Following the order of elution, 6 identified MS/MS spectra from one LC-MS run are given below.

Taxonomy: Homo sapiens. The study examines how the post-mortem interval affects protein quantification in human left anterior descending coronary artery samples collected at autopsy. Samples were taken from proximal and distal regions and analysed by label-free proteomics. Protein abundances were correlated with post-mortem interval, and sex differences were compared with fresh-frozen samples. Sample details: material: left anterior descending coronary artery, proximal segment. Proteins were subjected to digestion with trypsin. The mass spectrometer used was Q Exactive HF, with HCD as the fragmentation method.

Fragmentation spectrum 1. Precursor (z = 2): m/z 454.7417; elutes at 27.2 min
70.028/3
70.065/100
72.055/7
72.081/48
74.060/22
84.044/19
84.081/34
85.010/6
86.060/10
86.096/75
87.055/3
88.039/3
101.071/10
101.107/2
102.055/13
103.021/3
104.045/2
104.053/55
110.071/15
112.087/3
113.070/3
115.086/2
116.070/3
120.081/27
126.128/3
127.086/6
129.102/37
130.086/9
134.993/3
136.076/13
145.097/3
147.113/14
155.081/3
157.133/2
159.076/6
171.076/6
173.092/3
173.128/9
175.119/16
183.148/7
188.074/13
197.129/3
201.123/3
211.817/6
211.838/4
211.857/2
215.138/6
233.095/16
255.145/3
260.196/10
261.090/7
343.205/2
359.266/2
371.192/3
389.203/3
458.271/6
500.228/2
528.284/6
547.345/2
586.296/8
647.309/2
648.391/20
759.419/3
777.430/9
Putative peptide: METSTVLK
Assignment confidence: 99%
Neutral mass: 907.469 Da; Order not fixed by the main ion series: S4-T5
Explained peaks:
- V immonium, 72.081
- T immonium, 74.060
- E-H2O immonium, 84.044
- K-NH3 immonium, 84.081
- L/I immonium, 86.096
- K immonium, 101.107
- E immonium, 102.055
- M immonium, 104.053
- y1-H2O, 129.102
- y1-NH3, 130.086
- y1, 147.113
- a2, 233.095
- y2, 260.196
- b2, 261.090
- y3, 359.266
- internal TSTV, 389.203
- y5, 547.345
- y6, 648.391
- y7-H2O, 759.419
- y7, 777.430

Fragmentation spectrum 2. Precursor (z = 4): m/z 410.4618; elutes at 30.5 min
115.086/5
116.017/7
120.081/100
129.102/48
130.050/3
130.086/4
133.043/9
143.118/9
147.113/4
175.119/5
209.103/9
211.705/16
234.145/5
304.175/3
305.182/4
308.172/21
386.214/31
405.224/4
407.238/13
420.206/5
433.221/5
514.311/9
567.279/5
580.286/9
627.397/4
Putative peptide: FREFEDSTLKPNR
Assignment confidence: 99%
Neutral mass: 1637.818 Da; Order not fixed by the main ion series: F1-R2, E5-T8, P11-N12
Explained peaks:
- F immonium, 120.081
- y1, 175.119
- b2, 304.175
- y3, 386.214
- a3, 405.224
- b3, 433.221
- y4, 514.311
- b4, 580.286
- y5, 627.397
Likely interfering peptide: AHVVPC[Carbamidomethyl]FDASK, 3+, precursor 410.87. Ions: y1 147.113, b2 209.103, y2 234.145, y3 305.182, b3 308.172, b4 407.238, y4 420.206, y5 567.279

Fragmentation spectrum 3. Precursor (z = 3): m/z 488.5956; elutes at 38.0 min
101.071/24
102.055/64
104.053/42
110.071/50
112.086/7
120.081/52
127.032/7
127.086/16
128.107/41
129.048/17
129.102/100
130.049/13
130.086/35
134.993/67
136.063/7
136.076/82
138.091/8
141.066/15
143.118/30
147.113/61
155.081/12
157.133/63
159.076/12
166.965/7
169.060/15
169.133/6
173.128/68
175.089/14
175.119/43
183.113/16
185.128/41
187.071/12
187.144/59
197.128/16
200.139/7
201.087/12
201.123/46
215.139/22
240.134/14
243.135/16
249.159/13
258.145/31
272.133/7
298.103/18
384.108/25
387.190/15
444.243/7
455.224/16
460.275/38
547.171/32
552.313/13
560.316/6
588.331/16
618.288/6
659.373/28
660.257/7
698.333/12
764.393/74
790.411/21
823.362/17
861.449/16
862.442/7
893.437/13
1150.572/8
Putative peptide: VTISGLEPDNKYK
Assignment confidence: 99%
Neutral mass: 1462.765 Da; Order not fixed by the main ion series: V1-T2, S4-L6, P8-D9, N10-Y12
Explained peaks:
- E immonium, 102.055
- y1-H2O, 129.102
- y1-NH3, 130.086
- Y immonium, 136.076
- y1, 147.113
- a2, 173.128
- b2-H2O, 183.113
- b2, 201.123
- internal ISG-H2O, 240.134
- internal ISG, 258.145
- internal SGLE, 387.190
- internal PDNK, 455.224
- y4, 552.313
- internal PDNKY, 618.288
- y6, 764.393
- y7, 893.437
- y10, 1150.572

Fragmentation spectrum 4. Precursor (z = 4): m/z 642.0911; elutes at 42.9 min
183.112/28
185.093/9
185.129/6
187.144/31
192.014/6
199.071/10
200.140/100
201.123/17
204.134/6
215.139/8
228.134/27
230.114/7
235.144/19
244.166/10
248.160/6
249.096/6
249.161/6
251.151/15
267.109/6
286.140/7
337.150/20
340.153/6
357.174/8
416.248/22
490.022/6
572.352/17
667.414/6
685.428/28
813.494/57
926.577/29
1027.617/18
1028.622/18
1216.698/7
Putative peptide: NLEHLTHGGYVESTTLQIRPATK
Assignment confidence: 90%
Neutral mass: 2564.335 Da; Order not fixed by the main ion series: N1-L2, H4-T14, P20-A21, T22-K23
Explained peaks:
- internal LT-CO, 187.144
- a2, 200.140
- internal LT, 215.139
- b2, 228.134
- y2, 248.160
- internal EH-H2O, 249.096
- internal HL, 251.151
- internal EH, 267.109
- b3-NH3, 340.153
- b3, 357.174
- y4, 416.248
- y5, 572.352
- y6-H2O, 667.414
- y6, 685.428
- y7, 813.494
- y8, 926.577
- y9, 1027.617
- y9 M+1, 1028.622

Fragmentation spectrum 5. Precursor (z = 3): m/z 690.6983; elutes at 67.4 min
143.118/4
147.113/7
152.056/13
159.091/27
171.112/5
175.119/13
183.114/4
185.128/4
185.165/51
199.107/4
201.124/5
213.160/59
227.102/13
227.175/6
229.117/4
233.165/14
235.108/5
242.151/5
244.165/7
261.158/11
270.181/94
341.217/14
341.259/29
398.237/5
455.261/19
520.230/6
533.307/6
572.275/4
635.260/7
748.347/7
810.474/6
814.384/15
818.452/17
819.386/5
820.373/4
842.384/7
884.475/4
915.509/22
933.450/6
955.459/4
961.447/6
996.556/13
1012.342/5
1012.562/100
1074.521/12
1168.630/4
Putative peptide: RVSNDNQFLWELIGGPPK
Assignment confidence: 99%
Neutral mass: 2069.073 Da; Order not fixed by the main ion series: R1-D5, N6-Q7, E11-I13
Explained peaks:
- y1, 147.113
- W immonium, 159.091
- y3^2+, 171.112
- y2, 244.165
- y3, 341.217
- y4, 398.237
- y5, 455.261
- b5, 572.275
- y8, 810.474
- b7, 814.384
- a8, 933.450
- b8, 961.447
- y9, 996.556
- b9, 1074.521
Likely interfering peptide: VLGVPPPQIFWK, 2+, precursor 690.91. Ions: b2 213.160, b3 270.181, y6 818.452, y7 915.509, y8 1012.562

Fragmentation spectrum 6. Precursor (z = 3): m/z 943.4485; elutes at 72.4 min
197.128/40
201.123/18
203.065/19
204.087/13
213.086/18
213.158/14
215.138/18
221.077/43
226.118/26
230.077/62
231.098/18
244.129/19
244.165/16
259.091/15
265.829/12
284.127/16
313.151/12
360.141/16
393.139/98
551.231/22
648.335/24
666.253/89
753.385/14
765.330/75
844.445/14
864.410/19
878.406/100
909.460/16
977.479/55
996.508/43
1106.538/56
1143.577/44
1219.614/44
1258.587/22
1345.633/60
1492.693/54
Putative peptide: GSSPDVHALLEITEESDAVLVDKSDSD
Assignment confidence: 90%
Neutral mass: 2827.324 Da; Order not fixed by the main ion series: G1-L9, L10-E11, T13-A18, K23-D25, S26-D27
Explained peaks:
- internal IT-H2O, 197.128
- y2-H2O, 203.065
- internal PD, 213.086
- internal VL, 213.158
- internal IT, 215.138
- y2, 221.077
- internal TE, 231.098
- internal DK, 244.129
- internal EE, 259.091
- internal TEE, 360.141
- y5, 551.231
- y6, 666.253
- y7, 765.330
- b9, 864.410
- y8, 878.406
- y9, 977.479
- b11, 1106.538
- b12, 1219.614